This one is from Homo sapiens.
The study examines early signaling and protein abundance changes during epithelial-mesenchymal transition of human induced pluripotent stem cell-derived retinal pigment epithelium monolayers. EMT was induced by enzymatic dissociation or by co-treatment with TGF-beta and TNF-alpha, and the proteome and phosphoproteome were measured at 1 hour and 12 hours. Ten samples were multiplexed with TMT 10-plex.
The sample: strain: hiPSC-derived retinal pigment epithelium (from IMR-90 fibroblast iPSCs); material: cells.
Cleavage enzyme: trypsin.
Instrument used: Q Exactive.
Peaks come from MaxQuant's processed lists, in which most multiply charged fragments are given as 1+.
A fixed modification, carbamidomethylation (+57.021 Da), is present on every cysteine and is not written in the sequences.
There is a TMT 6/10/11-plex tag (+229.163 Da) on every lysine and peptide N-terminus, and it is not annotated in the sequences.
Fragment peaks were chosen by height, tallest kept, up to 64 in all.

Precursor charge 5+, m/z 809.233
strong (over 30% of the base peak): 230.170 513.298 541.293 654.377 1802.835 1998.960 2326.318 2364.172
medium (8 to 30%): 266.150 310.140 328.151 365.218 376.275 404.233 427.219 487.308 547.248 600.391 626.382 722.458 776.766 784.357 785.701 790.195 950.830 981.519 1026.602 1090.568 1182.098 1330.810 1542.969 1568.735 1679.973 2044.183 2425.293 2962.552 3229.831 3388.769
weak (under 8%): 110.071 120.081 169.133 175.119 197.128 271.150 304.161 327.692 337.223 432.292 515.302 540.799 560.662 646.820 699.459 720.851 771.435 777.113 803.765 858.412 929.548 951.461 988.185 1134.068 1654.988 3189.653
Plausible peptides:
1. SSHLPTEVIEKPPAVPVSFEFSDAKDENER | high, 99%
Cleavages seen: 16 of 29
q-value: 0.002
Source protein: Microtubule-associated protein 1B (MAP1B, P46821)
Precursor neutral mass: 4041.129 Da
Stretches of unproven order: S1-S2, P5-E7, I9-K11, P12-V15, E20-F21, S22-D23, A24-D26, E27-N28
Assignments: y1+ at 175.119, y2+ at 304.161, y4+ at 547.248, y7+ at 1090.568, y9++ at 646.820, y11+ at 1568.735, y12++ at 858.412, y13+ at 1802.835, y14++ at 951.461, y15+ at 1998.960, y19++ at 1182.098, y22+ at 2962.552, y22+++ at 988.185, y26+ at 3388.769, b2+ at 404.233, b3+ at 541.293, b3++ at 271.150, b4+ at 654.377, b4++ at 327.692, b7+ at 981.519, b8++ at 540.799, b11+ at 1679.973, b11+++ at 560.662, b15+ at 2044.183, a3+ at 513.298, a4+ at 626.382, int(VP-CO) at 169.133, int(VP) at 197.128, int(PPA) at 266.150, int(PTE-H2O) at 310.140, int(PTE) at 328.151, int(PPAV) at 365.218, int(PTEV) at 427.219, int(EK) at 487.308, int(IEK) at 600.391, int(VIEK) at 699.459, imm(H) at 110.071, imm(F) at 120.081, tag ion at 230.170